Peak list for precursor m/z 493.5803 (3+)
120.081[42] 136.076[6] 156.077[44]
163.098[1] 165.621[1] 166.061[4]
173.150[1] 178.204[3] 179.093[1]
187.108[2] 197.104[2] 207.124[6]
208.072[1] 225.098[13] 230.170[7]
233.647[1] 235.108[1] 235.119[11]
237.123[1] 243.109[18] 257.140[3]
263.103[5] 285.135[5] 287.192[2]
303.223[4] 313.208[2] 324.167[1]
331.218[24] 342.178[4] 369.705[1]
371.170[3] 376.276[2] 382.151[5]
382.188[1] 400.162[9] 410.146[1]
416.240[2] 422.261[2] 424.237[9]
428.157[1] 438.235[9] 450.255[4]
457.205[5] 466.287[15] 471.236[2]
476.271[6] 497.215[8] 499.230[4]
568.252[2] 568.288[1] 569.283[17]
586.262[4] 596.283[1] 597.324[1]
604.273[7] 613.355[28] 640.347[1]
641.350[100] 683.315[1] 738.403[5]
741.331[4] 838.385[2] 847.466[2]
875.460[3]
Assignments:
m/z 156.077: y1 +H
m/z 243.109: y2 +S
m/z 342.178: y3 +V
m/z 457.205: y4 +D
m/z 604.273: y5 +F
m/z 741.331: y6 +H
m/z 371.170: y6++
m/z 838.385: y7 +P
m/z 331.218: b1 +(tmt)-T
m/z 641.350: b3 +YF
m/z 738.403: b4 +P
m/z 875.460: b5 +H
m/z 438.235: b5++
m/z 569.283: b7++ +FD
m/z 225.098: y2-H2O
m/z 324.167: y3-H2O
m/z 586.262: y5-H2O
m/z 476.271: b2-H2O
m/z 303.223: a1
m/z 466.287: a2
m/z 613.355: a3
m/z 847.466: a5
m/z 187.108: VS internal
m/z 207.124: PH-CO internal
m/z 235.108: FD-CO internal
m/z 235.119: PH internal
m/z 257.140: HF-CO internal
m/z 263.103: FD internal
m/z 285.135: HF internal
m/z 382.188: FPH internal
m/z 400.162: HFD internal
m/z 497.215: PHFD internal
m/z 499.230: HFDV internal
m/z 596.283: PHFDV internal
m/z 683.315: PHFDVS internal
m/z 120.081: imm F
m/z 136.076: imm Y
m/z 230.170: tag ion
First choice: (tmt)-TYFPHFDVSH
Confidence: 99%
Mods: a TMT 6/10/11-plex tag on the N-terminus | Theoretical neutral mass: 1477.7193 Da | Error: -0.2 ppm | Explained intensity: 88% | Backbone bonds with an ion: 8 of 9 | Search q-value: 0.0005 | Measured neutral mass: 1477.719 Da | Order not fixed by the main ion series: Y2-F3

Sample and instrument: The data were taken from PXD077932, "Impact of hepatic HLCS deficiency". Organism: Mus musculus. Sample details: run type: fraction series; material: liver; genotype: Hlcs floxed; time: 24 h fasted; tmt mix: eGFP-injected control and iCre-injected Hlcs liver knockout; fraction: 5. The protease here was trypsin. The peptide ions were fragmented by HCD; the mass spectrometer was Orbitrap Fusion Lumos.